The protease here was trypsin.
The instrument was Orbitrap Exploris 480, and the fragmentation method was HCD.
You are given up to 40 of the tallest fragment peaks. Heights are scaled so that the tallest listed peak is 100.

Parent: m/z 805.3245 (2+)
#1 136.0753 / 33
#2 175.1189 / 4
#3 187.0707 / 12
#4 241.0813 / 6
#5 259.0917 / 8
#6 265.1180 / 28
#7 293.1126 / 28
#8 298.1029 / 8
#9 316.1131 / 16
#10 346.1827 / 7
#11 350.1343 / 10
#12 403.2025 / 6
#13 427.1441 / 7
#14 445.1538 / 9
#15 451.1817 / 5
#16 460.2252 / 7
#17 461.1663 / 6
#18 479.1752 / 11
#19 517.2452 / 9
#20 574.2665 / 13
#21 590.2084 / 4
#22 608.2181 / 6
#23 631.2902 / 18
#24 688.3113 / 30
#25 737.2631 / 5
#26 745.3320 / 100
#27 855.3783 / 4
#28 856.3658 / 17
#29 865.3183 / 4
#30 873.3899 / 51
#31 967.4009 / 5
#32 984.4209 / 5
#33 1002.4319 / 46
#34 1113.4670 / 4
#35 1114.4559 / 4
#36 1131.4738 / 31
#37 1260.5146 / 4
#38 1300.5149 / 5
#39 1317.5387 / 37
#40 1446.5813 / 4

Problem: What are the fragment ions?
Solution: y1 175.1189, y4 346.1827, y5 403.2025, y6 460.2252, y7 517.2452, y8 574.2665, y9 631.2902, y10 688.3113, y11 745.3320, y12 873.3899, y13 1002.4319, y14 1131.4738, y15 1260.5146, y16 1317.5387, y17 1446.5813, b2 293.1126, b3 350.1343, b4 479.1752, b5 608.2181, b6 737.2631, b7 865.3183, y12-NH3 856.3658, y13-H2O 984.4209, y14-H2O 1113.4670, y14-NH3 1114.4559, y16-NH3 1300.5149, b4-H2O 461.1663, b5-H2O 590.2084, a2 265.1180, a4 451.1817, EG internal 187.0707, EE-H2O internal 241.0813, EE internal 259.0917, EGE-H2O internal 298.1029, EGE internal 316.1131, EGEE internal 445.1538, imm Y 136.0753

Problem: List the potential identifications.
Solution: YEGEEEQGGGGGGGGGGR
Probability correct: 0.99